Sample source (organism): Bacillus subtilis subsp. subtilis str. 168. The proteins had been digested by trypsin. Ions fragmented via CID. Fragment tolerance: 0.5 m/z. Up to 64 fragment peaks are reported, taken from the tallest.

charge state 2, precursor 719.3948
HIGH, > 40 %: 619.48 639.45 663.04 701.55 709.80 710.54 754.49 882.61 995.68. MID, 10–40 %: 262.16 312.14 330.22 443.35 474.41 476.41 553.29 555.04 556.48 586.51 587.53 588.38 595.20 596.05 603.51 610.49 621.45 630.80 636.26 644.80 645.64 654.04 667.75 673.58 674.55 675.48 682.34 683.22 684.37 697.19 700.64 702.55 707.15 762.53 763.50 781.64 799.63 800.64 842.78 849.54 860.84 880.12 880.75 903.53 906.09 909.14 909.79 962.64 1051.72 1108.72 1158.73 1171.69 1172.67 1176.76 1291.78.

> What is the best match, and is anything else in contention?
LSELIKDYTIDK (prob. 99%)

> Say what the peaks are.
262.16 [y2] | 330.22 [b3] | 443.35 [b4] | 476.41 [y4] | 555.04 [y9^2] | 556.48 [b5] | 619.48 [y10^2] | 621.45 [y5-H2O] | 639.45 [y5] | 663.04 [y11^2] | 710.54 [precursor-H2O^2] | 754.49 [y6] | 781.64 [b7-H2O] | 799.63 [b7] | 800.64 [b7 isotope] | 882.61 [y7] | 962.64 [b8] | 995.68 [y8] | 1108.72 [y9] | 1158.73 [b10-H2O] | 1176.76 [b10] | 1291.78 [b11]

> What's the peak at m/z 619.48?
You are looking at y10^2 at m/z 619.48, which corresponds to the last 10 residues (ELIKDYTIDK), charge 2+.

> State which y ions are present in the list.
y2, y4, y5, y6, y7, y8, y9, y10 and y11.

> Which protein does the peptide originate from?
Putative pre-16S rRNA nuclease (yrrK, O34634), residues 45 to 56.

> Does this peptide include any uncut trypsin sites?
1 in total, after K6.